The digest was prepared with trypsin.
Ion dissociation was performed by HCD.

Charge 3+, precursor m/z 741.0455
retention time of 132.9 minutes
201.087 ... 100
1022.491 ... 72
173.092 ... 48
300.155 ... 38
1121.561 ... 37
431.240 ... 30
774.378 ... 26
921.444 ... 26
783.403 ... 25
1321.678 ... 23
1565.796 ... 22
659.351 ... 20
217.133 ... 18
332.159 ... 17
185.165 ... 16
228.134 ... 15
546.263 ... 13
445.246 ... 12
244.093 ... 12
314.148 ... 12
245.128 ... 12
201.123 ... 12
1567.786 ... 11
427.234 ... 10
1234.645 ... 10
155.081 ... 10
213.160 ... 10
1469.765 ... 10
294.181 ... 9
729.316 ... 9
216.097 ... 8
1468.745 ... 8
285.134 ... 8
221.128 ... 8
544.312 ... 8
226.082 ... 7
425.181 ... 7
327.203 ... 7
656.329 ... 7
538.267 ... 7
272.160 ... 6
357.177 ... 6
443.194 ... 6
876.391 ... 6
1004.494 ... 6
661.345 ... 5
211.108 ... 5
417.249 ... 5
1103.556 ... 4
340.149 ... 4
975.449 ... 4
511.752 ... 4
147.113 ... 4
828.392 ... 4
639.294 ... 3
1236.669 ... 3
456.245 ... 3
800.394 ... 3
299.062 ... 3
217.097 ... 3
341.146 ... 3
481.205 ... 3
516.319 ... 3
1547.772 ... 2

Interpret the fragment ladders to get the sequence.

The 3+ precursor at m/z 741.0455 corresponds to a neutral mass of 2220.115 Da.

Starting from water plus a proton (19.018), the y series reads from the C-terminus:
y1 147.113: +128.095 = K
y2 294.181: +147.068 = F
y3 431.240: +137.059 = H
y4 546.263: +115.023 = D
y5 659.351: +113.088 = L/I
y6 774.378: +115.027 = D
y7 921.444: +147.066 = F
y8 1022.491: +101.047 = T
y9 1121.561: +99.070 = V
y10 1234.645: +113.084 = L/I
y11 1321.678: +87.033 = S
y12 1468.745: +147.067 = F
y13 1565.796: +97.051 = P
Whole peptide (MH+) minus the last y ion: 655.33 = a stretch of undetermined residues

With a proton (1.007) as the starting point, the b ladder from the N-terminus reads:
b2 201.087: +200.080 = a gap (could be A + E, in either order)
b3 300.155: +99.068 = V
b? 656.329: +356.174 = a stretch of undetermined residues

What the steps support is [200.080 Da]V[356.174 Da]PFSLVTFDLDHFK; they leave the rest open. L is written for L/I.

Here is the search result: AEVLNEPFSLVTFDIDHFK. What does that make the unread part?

AE accounts for the 200.080 gap (calc. 200.080).
LNE accounts for the 356.174 gap (calc. 356.170).
The peptide's calculated mass is 2220.110 Da.

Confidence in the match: very high, 99%
Peak annotations: 147.11 y1, 173.09 a2, 185.17 internal VL-CO, 201.09 b2, 201.12 internal SL, 213.16 internal VL, 216.10 internal NE-CO, 217.13 internal PF-CO, 226.08 internal NE-H2O, 228.13 internal LN, 244.09 internal NE, 245.13 internal PF, 272.16 a3, 285.13 internal HF, 294.18 y2, 300.16 b3, 314.15 internal PFS-H2O, 327.20 internal VLN, 332.16 internal PFS, 341.15 internal NEP, 357.18 internal LNE, 431.24 y3, 445.25 internal PFSL, 456.25 internal EVLN, 481.21 internal DIDH, 511.75 y8++, 544.31 internal PFSLV, 546.26 y4, 639.29 b6-NH3, 656.33 b6, 659.35 y5, 661.35 y11++, 774.38 y6, 783.40 y13++, 921.44 y7, 1022.49 y8, 1103.56 y9-H2O, 1121.56 y9, 1234.65 y10, 1321.68 y11, 1468.75 y12, 1565.80 y13